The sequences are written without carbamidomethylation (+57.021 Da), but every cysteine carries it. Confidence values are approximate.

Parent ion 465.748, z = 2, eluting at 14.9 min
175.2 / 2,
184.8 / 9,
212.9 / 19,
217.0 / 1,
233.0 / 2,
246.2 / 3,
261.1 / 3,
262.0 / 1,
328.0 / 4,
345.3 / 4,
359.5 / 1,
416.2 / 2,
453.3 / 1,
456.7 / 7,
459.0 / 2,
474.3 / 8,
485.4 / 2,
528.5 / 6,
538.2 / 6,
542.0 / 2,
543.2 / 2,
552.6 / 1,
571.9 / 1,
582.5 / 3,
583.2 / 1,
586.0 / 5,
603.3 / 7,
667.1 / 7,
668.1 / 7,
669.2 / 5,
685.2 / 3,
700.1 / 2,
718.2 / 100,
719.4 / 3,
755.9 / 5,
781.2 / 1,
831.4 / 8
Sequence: VLDEEVAR
ID confidence: 99%
Elemental formula: C39H67N11O15
Monoisotopic mass: 929.4818 Da
Cleavages seen: 7 of 7
From protein: Adenosylhomocysteinase (ahcY, B2UR10)
Residues: 428-435
Taxon: Akkermansia muciniphila
Neutral mass: 929.481 Da
Stretches of unproven order: none
Identified fragments:
  175.2 y1
  246.2 y2
  345.3 y3
  474.3 y4
  603.3 y5
  718.2 y6
  831.4 y7
  416.2 y7++
  212.9 b2
  685.2 b6
  667.1 b6-H2O
  184.8 a2
  456.7 precursor-H2O++
  719.4 y6 isotope

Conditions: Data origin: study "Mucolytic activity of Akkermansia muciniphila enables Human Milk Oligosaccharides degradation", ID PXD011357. Source species: Akkermansia muciniphila ATCC BAA-835. Conditions of this sample: strain: Muc T (ATCC BAA-835); material: cells; genotype: wild type; medium: basal medium with 0.5% purified mucin; time: 15 h. For digestion, trypsin was used. The instrument in this experiment was LTQ Orbitrap; ions were fragmented by CID. Fragment tolerance: 0.5 m/z.